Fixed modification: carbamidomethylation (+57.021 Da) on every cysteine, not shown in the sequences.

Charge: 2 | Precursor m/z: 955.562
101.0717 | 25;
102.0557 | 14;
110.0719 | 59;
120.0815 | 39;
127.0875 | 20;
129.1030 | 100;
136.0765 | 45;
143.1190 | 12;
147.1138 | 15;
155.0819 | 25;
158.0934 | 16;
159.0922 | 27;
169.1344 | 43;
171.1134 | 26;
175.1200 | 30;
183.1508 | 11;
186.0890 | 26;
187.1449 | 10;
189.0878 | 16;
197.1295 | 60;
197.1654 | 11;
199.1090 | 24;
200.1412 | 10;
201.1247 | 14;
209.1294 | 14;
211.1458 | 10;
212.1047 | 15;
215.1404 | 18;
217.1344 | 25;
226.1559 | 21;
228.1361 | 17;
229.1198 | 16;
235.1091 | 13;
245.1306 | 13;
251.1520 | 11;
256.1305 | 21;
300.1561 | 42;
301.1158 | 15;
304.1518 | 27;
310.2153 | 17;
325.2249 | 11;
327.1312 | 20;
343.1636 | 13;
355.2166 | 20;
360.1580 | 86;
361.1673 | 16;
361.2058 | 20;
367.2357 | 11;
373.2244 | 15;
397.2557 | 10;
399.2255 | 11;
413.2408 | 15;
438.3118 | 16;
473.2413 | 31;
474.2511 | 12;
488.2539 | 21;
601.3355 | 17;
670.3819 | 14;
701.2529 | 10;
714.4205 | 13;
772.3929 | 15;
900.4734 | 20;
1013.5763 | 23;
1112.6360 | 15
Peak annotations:
304.1518  y3 +PTS
361.1673  y4 +G
474.2511  y5 +I
670.3819  y7 +PV
226.1559  b2 +KP
373.2244  b3 +F
488.2539  b4 +D
601.3355  b5 +I
714.4205  b6 +I
900.4734  b8 +AD
1013.5763  b9 +L
1112.6360  b10 +V
189.0878  y2-18
343.1636  y4-18
209.1294  b2-17
355.2166  b3-18
256.1305  int GPT
300.1561  int IAD
310.2153  int PVI
325.2249  int VKP
360.1580  int PFD
367.2357  int PVIG
399.2255  int ADLV
413.2408  int DIIA
438.3118  int LVKP
473.2413  int PFDI
120.0815  immonium F
Top candidate: KPFDIIADLVKPVIGPTS
Confidence in the match: 0.99
Explained intensity: 40% | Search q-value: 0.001 | Observed mass: 1909.109 Da | Termini: one end was not made by the enzyme | Stretches of unproven order: K1-P2, A7-D8, P12-V13, P16-S18

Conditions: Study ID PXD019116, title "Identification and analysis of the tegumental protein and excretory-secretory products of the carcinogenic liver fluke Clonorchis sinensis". Species in the dataset: Rattus norvegicus and Clonorchis sinensis. Sample conditions: time: adult stage. Proteolytic enzyme: trypsin. Data acquired on LTQ Orbitrap Elite.